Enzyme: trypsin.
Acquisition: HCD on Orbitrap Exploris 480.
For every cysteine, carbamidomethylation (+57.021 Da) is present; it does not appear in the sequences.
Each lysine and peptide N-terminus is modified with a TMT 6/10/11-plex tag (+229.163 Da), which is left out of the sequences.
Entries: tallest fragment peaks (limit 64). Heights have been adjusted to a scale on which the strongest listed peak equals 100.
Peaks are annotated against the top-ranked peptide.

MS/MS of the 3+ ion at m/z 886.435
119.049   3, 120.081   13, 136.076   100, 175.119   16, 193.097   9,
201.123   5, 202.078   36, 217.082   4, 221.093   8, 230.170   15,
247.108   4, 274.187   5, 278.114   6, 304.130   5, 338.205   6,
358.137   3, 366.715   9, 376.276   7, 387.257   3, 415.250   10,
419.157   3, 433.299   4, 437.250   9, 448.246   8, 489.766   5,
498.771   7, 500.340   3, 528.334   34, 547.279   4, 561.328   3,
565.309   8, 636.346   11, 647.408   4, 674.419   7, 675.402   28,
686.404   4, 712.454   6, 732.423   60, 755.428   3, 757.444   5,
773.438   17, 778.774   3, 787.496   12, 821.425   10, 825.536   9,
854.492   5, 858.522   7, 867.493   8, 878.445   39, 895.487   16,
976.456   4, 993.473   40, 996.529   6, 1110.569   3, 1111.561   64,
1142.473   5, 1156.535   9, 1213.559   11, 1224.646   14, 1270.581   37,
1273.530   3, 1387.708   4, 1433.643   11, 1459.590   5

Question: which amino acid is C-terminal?
The residue is arginine (R).

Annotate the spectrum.
y1 +R (175.119) | y2 +V (274.187) | y3 +Y (437.250) | y4 +Q (565.309) | y5 +A (636.346) | y7 +GQ (821.425) | y8 +G (878.445) | y9 +D (993.473) | y10 +Y (1156.535) | y11 +G (1213.559) | y12 +G (1270.581) | y13 +Y (1433.643) | b3 +GGA (415.250) | b4 +L (528.334) | b5 +F (675.402) | b6 +G (732.423) | b7 +Y (895.487) | b8 +T (996.529) | b9 +D (1111.561) | b10 +L (1224.646) | b11 +Y (1387.708) | y9-NH3 (976.456) | a3 (387.257) | a4 (500.340) | a5 (647.408) | a7 (867.493) | int GY-CO (193.097) | int TD (217.082) | int GY (221.093) | int YGG (278.114) | int DGGQ (358.137) | Imm-F (120.081) | Imm-Y (136.076) | tag ion (230.170)

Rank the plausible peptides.
GGALFGYTDLYGGYDGGQAQYVR
Confidence: 99%
Runners-up: nothing close

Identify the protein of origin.
Glutathione-dependent formaldehyde dehydrogenase (EG352_02950, A0AAD0YQ72, Chryseobacterium indologenes), residues 122 to 144; it is shared, with other genes numbering 1.

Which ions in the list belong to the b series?
b3, b4, b5, b6, b7, b8, b9, b10 and b11.

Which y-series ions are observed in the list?
y1, y2, y3, y4, y5, y7, y8, y9, y10, y11, y12 and y13.

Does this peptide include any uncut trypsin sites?
None present.